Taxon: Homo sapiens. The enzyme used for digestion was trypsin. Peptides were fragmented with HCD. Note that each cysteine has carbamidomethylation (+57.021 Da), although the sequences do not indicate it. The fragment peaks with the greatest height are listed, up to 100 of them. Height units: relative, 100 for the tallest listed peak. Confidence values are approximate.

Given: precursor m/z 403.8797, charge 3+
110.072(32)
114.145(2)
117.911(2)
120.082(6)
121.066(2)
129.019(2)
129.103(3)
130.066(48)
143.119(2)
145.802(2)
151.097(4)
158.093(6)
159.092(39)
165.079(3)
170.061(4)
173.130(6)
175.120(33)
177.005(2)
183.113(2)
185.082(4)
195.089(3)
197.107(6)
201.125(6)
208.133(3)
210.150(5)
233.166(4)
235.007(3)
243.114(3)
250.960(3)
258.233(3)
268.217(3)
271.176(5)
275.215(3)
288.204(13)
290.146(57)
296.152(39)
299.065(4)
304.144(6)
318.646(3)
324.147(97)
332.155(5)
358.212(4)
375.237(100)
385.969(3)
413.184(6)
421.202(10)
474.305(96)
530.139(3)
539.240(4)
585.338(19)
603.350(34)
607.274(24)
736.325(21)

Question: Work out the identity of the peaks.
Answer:
175.12,y1 +R
288.20,y2 +L
375.24,y3 +S
474.31,y4 +V
603.35,y5 +E
324.15,b2 +HW
421.20,b3 +P
304.14,b4²⁺ +W
736.33,b5 +E
158.09,y1-NH3
271.18,y2-NH3
358.21,y3-NH3
585.34,y5-H2O
296.15,a2
173.13,internal-SL-CO
183.11,internal-SL-H2O
201.13,internal-SL
413.18,internal-PWE
110.07,Imm-H
159.09,Imm-W

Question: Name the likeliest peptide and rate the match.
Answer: HWPWEVSLR (near certain, 99%)